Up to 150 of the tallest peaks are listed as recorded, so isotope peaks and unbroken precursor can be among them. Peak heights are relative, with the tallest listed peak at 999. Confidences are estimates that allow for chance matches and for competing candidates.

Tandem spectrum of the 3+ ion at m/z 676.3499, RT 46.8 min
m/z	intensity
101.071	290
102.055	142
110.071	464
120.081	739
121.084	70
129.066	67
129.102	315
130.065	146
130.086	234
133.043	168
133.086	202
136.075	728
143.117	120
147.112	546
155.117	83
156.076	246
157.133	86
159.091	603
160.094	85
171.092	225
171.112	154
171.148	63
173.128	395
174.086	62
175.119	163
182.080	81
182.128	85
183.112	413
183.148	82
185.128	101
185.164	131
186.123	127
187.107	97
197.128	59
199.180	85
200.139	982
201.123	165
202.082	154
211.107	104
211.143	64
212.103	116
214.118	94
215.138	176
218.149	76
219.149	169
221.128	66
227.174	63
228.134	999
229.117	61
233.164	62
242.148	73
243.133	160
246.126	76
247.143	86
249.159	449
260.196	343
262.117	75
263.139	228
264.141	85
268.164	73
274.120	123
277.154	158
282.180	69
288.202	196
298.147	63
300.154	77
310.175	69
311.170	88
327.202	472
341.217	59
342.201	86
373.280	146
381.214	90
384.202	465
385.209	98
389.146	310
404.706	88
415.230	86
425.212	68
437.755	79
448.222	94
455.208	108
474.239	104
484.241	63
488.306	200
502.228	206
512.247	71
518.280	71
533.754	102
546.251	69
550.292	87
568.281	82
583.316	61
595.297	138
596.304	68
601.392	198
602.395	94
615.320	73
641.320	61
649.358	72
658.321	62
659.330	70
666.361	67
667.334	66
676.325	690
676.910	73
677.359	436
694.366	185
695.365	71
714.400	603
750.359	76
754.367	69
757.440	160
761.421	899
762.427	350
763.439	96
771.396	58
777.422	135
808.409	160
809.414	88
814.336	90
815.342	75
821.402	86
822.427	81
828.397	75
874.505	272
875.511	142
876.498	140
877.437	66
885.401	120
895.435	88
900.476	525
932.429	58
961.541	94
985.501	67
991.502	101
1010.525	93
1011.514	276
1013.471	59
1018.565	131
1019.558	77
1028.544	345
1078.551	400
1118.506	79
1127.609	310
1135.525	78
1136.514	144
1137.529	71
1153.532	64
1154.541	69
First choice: VFHPNVNSNGSIC[+57.0215]LDILK (confidence 0.99)
Formula: C89H143N25O27S | Mass error: -1.3 ppm | Taxon: Arabidopsis thaliana | Measured neutral mass: 2026.028 Da | Order not shown by the fragments: V1-F2, P4-N5
Ion assignments: 110.071 (imm. H), 120.081 (imm. F), 121.084 (imm. F M+1), 129.102 (y1-H2O), 130.086 (y1-NH3), 133.043 (imm. C(cam)), 147.112 (y1), 219.149 (a2), 247.143 (b2), 260.196 (y2), 311.170 (int. PNV), 342.201 (int. LDI), 373.280 (y3), 381.214 (y6++), 384.202 (b3), 385.209 (b3 M+1), 389.146 (int. C[+57.0215]LD), 404.706 (b7++), 425.212 (int. PNVN), 437.755 (y7++), 448.222 (b8++), 474.239 (int. SIC[+57.0215]L), 488.306 (y4), 502.228 (int. IC[+57.0215]LD), 512.247 (int. PNVNS), 533.754 (b10++), 595.297 (b5), 596.304 (b5 M+1), 601.392 (y5), 602.395 (y5 M+1), 667.334 (y12++), 694.366 (b6), 695.365 (b6 M+1), 761.421 (y6), 762.427 (y6 M+1), 808.409 (b7), 809.414 (b7 M+1), 822.427 (y15++), 874.505 (y7), 875.511 (y7 M+1), 877.437 (b8-H2O), 895.435 (b8), 961.541 (y8), 1018.565 (y9), 1135.525 (b11-H2O), 1136.514 (b11-NH3), 1153.532 (b11), 1154.541 (b11 M+1)

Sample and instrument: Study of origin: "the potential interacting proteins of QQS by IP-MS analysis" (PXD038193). Sample organism: Arabidopsis thaliana. Experimental condition: material: anthers; time: flower stage 12-15; genotype: wild type; extract: anti-FLAG immunoprecipitation. The proteins had been digested by trypsin. The fragmentation method was HCD, and the measurements were made on LTQ.